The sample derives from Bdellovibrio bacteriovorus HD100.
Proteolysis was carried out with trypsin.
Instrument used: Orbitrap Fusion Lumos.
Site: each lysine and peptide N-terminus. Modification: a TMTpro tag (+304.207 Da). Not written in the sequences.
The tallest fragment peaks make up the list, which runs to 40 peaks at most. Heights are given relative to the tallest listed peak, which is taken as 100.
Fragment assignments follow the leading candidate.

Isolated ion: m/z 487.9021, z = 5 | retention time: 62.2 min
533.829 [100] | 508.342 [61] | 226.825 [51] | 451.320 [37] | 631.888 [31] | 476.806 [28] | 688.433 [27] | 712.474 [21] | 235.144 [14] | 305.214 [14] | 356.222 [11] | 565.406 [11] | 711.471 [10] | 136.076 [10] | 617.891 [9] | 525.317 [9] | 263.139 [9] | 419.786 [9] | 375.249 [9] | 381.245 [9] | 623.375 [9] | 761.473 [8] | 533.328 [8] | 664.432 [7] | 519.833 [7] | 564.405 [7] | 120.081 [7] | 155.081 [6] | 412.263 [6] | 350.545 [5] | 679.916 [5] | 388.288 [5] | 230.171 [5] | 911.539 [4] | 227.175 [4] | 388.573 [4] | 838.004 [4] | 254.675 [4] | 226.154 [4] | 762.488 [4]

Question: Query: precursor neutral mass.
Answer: The value is 2434.474 Da, the product of (m/z − 1.00728) and 5.

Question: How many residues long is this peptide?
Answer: The peptide is 15 residues long.

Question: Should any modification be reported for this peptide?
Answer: No.

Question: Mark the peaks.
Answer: {"451.32": "y1 +K", "508.34": "y2 +G", "254.68": "y2++", "664.43": "y4 +GV", "381.25": "y5++ +P", "419.79": "b2++ +TK", "476.81": "b3++ +N", "533.83": "b4++ +N", "631.89": "b6++ +PV", "688.43": "b7++ +L", "838.00": "b10++ +IGE", "525.32": "b4-NH3++", "623.38": "b6-NH3++", "679.92": "b7-NH3++", "155.08": "int. PG", "227.18": "int. LI", "305.21": "intact tag"}

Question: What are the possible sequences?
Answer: TKNNPVLIGEPGVGK - 0.99

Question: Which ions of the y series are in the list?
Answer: y1, y2, y4 and y5.